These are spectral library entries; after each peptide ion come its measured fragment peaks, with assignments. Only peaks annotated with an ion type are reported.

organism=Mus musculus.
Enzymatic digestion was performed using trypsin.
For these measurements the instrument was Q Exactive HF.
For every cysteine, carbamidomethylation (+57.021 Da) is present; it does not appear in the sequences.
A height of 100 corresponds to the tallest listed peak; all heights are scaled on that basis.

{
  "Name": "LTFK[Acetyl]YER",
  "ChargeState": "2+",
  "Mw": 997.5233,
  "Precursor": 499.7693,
  "mass_to_charge": [86.097, 120.081, 187.144, 467.224, 637.323, 784.397],
  "int": [100, 23, 52, 20, 24, 18],
  "label": ["imm(L/I)", "imm(F)", "a2", "y3", "y4", "y5"]
}
Est. probability: 95%

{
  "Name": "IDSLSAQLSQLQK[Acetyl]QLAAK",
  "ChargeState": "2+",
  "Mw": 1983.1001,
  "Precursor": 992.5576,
  "mass_to_charge": [147.112, 201.123, 218.149, 229.118, 287.134, 288.155, 289.186, 298.140, 316.149, 402.269, 403.179, 530.328, 700.442, 811.466, 828.499, 941.570, 1069.614, 1156.673, 1269.738, 1397.804, 1468.832, 1555.863, 1556.869],
  "int": [17, 18, 28, 44, 20, 17, 48, 67, 63, 46, 23, 29, 29, 28, 69, 40, 33, 100, 62, 35, 20, 27, 31],
  "label": ["y1", "a2", "y2", "b2", "int SAQ", "a3", "y3", "b3-H2O", "b3", "y4", "int DSLS", "y5", "y6", "y7-NH3", "y7", "y8", "y9", "y10", "y11", "y12", "y13", "y14", "y14+i"]
}
Est. probability: 99%